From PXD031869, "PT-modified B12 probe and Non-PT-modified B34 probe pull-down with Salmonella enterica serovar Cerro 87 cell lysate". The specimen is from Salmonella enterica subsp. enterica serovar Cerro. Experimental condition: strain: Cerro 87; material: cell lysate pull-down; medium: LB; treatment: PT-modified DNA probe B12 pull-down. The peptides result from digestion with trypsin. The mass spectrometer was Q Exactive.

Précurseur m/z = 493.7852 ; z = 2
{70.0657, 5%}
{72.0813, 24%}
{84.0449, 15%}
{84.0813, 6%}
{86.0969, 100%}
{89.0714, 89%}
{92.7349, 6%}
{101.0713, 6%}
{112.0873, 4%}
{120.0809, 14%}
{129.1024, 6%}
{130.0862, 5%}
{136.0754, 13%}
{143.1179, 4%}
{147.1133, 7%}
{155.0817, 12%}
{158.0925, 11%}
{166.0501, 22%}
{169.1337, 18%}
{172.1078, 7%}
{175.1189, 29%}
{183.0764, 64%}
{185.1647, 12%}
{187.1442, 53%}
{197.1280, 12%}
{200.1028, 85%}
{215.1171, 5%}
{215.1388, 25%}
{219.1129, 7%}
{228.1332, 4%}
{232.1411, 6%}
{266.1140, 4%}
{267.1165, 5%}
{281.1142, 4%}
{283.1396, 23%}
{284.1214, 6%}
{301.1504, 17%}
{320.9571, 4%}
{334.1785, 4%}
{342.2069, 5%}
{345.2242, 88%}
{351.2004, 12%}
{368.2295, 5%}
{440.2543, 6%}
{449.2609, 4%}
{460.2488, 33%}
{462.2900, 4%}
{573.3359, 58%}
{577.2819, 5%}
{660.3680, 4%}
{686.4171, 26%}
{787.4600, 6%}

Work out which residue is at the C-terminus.
Residue: arginine (R).

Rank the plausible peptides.
AQTILDLGR
Certainty: 0.99

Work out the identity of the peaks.
84.0449  imm(Q-NH3)
86.0969  imm(L/I)
101.0713  imm(Q)
112.0873  imm(R-NH3)
158.0925  y1-NH3
172.1078  a2
175.1189  y1
183.0764  b2-NH3
187.1442  internal-TI-CO
197.1280  internal-TI-H2O
200.1028  b2
215.1171  y2-NH3
215.1388  internal-TI
232.1411  y2
283.1396  b3-H2O
284.1214  b3-NH3
301.1504  b3
345.2242  y3
449.2609  y8-H2O^2+
460.2488  y4
573.3359  y5
686.4171  y6
787.4600  y7

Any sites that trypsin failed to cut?
Zero missed sites.